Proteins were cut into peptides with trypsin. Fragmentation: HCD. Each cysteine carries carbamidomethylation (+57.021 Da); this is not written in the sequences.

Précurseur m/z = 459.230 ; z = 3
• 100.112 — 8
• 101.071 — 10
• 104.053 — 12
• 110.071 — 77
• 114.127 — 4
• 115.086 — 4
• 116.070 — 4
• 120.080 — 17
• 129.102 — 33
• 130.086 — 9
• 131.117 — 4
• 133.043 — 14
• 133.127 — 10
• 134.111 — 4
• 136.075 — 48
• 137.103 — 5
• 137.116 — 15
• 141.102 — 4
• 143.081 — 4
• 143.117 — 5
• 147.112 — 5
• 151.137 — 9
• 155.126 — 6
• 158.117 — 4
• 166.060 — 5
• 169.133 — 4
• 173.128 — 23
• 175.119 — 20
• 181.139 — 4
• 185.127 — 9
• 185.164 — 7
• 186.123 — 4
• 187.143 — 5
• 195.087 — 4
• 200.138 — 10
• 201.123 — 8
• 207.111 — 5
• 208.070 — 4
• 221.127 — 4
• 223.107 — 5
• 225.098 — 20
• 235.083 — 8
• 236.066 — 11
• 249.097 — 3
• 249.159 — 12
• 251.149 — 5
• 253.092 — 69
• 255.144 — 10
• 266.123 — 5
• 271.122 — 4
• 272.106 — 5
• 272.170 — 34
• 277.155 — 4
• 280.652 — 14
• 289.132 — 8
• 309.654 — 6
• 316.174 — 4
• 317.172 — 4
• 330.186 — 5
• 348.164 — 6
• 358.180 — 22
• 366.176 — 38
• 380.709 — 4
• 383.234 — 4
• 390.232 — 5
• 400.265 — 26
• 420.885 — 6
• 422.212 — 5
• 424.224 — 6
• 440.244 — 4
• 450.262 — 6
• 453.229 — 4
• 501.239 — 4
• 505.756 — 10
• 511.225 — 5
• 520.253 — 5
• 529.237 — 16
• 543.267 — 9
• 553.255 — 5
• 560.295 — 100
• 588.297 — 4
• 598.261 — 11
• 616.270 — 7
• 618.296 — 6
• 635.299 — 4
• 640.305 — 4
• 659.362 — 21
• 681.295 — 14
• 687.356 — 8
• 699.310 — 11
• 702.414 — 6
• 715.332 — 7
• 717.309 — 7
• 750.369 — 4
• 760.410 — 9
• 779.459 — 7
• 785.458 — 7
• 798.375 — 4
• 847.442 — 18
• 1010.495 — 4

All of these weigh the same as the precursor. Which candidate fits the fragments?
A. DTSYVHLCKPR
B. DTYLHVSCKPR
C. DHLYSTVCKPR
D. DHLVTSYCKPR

Option C. Per candidate, the matched b and y ions number 5 for A, 5 for B, 16 for C and 9 for D.

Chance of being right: 99%
Explained peaks: H immonium at 110.07; C(cam) immonium at 133.04; Y immonium at 136.08; int TV-CO at 173.13; y1 at 175.12; int TV at 201.12; a2 at 225.10; b2-H2O at 235.08; int LY-CO at 249.16; int HL at 251.15; b2 at 253.09; y2-NH3 at 255.14; y2 at 272.17; int LY at 277.16; y4++ at 280.65; int CK at 289.13; y5++ at 330.19; b3-H2O at 348.16; b3 at 366.18; y6++ at 380.71; y3 at 400.27; y10+++ at 420.89; y7++ at 424.22; p-H2O+++ at 453.23; y8++ at 505.76; b4-H2O at 511.23; b4 at 529.24; y4-NH3 at 543.27; y4 at 560.30; b5-H2O at 598.26; b5 at 616.27; y5 at 659.36; b6-H2O at 699.31; y6 at 760.41; b7-H2O at 798.38; y7 at 847.44